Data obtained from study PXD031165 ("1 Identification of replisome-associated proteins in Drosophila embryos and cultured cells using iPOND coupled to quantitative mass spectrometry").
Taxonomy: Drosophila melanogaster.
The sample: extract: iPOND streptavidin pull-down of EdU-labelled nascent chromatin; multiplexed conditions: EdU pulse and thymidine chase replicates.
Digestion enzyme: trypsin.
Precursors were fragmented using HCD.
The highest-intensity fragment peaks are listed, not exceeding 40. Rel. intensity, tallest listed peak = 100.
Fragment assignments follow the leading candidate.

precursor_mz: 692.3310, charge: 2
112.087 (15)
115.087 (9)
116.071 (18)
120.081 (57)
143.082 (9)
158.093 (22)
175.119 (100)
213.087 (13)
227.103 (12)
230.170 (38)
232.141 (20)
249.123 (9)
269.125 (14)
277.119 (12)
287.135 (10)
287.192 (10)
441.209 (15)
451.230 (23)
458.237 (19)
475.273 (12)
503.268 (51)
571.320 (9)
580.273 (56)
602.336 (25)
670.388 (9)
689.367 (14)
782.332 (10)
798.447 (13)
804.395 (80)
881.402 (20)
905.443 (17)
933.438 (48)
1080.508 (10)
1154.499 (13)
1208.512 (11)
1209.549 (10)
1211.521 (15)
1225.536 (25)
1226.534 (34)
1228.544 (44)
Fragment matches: y1+ 175.119 | y3+ 451.230 | y4+ 580.273 | y6+ 782.332 | y7+ 881.402 | y7++ 441.209 | b1+ 287.192 | b3+ 503.268 | b4+ 602.336 | b5+ 689.367 | b6+ 804.395 | b7+ 933.438 | b8+ 1080.508 | b9+ 1209.549 | y1-NH3+ 158.093 | y2-NH3+ 287.135 | a3+ 475.273 | a7+ 905.443 | internal-EF-CO 249.123 | internal-EF 277.119 | R-NH3 immonium 112.087 | F immonium 120.081 | intact tag 230.170
Top hit: (tmt)-GSEVSDEFER (confidence 0.99)
Modified residues: a TMT 6/10/11-plex tag on the N-terminus; Molecular formula: C55[13C]4H91N14[15N]O23; Monoisotopic mass: 1382.6517 Da; Intensity explained: 70%; Source protein: Trifunctional enzyme subunit alpha, mitochondrial (Mtpalpha, Q9V397); Organism: Drosophila melanogaster; Peptide ends: one end was not made by the enzyme